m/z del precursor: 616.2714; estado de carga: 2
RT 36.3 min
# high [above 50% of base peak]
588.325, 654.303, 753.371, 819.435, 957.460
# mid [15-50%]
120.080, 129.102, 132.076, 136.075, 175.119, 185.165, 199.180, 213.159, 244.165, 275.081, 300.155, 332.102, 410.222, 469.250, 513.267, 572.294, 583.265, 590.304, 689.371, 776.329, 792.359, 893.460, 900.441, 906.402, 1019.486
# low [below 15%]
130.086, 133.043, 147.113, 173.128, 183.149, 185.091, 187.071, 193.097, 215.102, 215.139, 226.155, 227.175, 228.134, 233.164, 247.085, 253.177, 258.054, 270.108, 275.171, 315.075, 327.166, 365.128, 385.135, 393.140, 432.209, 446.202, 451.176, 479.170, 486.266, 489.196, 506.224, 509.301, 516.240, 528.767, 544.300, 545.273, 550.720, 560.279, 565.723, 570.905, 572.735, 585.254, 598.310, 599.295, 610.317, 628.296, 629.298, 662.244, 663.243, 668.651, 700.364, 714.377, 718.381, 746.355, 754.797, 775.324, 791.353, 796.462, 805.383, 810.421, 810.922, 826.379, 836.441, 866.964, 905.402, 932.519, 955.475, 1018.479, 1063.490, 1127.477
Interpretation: NC[+57.0215]GFVAFM[+15.9949]NR 99%
Elemental formula: C52H78N16O15S2
Calculated monoisotopic mass: 1230.5274 Da
Share of listed intensity explained: 30%
Backbone bonds with an ion: 6 of 9
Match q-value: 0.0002
Protein: U2 snRNP-associated SURP motif-containing protein (U2SURP, O15042)
Position in protein: 319-328
Species: Homo sapiens
Measured neutral mass: 1230.528 Da
Stretches of unproven order: N1-C2, F7-N9
Ions assigned:
m/z 654.30: y5
m/z 957.46: y8
m/z 753.37: y6
m/z 893.46: y8-CH4SO
m/z 275.08: b2
m/z 583.27: y4
m/z 689.37: y6-CH4SO
m/z 332.10: b3
m/z 590.30: y5-CH4SO
m/z 175.12: y1
m/z 120.08: Imm-F
m/z 900.44: y7
m/z 451.18: a4
m/z 479.17: b4
m/z 836.44: y7-CH4SO
m/z 365.13: internal-C[+57.0215]GF
m/z 258.05: b2-NH3
m/z 315.08: b3-NH3
m/z 247.09: a2
m/z 133.04: Imm-C(cam)
Likely co-fragmented peptide: LVLNYDPGDPK [z=2] - y1 147.11, b2 213.16, y2 244.17, y5 513.27, y6 628.30, b6 718.38, y7 791.35, y8 905.40, y9 1018.48

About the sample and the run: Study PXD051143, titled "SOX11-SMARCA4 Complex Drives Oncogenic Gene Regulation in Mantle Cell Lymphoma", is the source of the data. Source organism: Homo sapiens. Recorded for this sample: strain: JVM2; material: nuclear protein extract; genotype: BioID2-SOX11 fusion; treatment: doxycycline 0.1 ug/mL and biotin 50 uM; time: 24 h; extract: streptavidin pull-down of biotinylated proteins. Protein cleavage by trypsin. The mass spectrometer used was Orbitrap Fusion Lumos, with HCD as the fragmentation method.